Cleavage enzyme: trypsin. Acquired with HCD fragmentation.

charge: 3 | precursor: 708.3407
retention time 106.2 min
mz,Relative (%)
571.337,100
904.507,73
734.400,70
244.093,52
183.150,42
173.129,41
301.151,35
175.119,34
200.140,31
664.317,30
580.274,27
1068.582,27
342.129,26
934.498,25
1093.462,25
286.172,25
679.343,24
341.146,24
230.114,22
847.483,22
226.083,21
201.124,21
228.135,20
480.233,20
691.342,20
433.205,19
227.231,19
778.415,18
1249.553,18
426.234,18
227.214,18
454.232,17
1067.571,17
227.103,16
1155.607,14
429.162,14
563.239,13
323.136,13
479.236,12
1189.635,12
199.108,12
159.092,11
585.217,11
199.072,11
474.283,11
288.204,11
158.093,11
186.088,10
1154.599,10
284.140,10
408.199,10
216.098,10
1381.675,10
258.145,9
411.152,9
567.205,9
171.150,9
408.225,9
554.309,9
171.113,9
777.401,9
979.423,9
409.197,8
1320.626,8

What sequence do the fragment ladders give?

From precursor m/z 708.3407 and charge 3+, the neutral mass comes to 2122.000 Da.

y series (read from the C-terminus; start 19.018, water plus a proton):
y1 175.119: +156.101 = R
y2 288.204: +113.085 = L/I
y3 474.283: +186.079 = W
y4 571.337: +97.054 = P
y5 734.400: +163.063 = Y
y6 847.483: +113.083 = L/I
y7 904.507: +57.024 = G
y8 1067.571: +163.064 = Y
y9 1154.599: +87.028 = S
Last y ion to MH+: 968.41 = a gap that this step does not resolve

Series: b; read from: N-terminus; start: a proton (1.007):
b2 244.093: +243.086 = a gap consistent with D + Q, or E + N, or G + W
b3 341.146: +97.053 = P
b4 454.232: +113.086 = L/I

Between the cleavages of b 454.232 and y 1154.599, by the precursor mass: 515.18 = a gap that this step does not resolve

These steps get as far as {243.086}PL{515.18}SYGLYPWLR, leaving the gaps open. I and L are not distinguished.

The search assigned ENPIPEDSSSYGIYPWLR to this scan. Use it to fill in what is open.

243.086: EN, 243.086 by calculation
515.18: PEDSS, 515.186 by calculation
Total: 2122.001 Da calculated, 2122.000 Da from the precursor.

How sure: 0.99
Assignments: y1 = 175.119; y2 = 288.204; y3 = 474.283; y4 = 571.337; y4 2+ = 286.172; y5 = 734.400; y6 = 847.483; y7 = 904.507; y8 = 1067.571; y9 = 1154.599; b2 = 244.093; b3 = 341.146; b4 = 454.232; y1-NH3 = 158.093; y4-NH3 = 554.309; b2-H2O = 226.083; b3-H2O = 323.136; a2 = 216.098; a4 = 426.234; internal-GI = 171.113; internal-PE-CO = 199.108; internal-PE = 227.103; internal-PW = 284.140; internal-PED = 342.129; internal-PEDS = 429.162; immonium W = 159.092; y9 isotope = 1155.607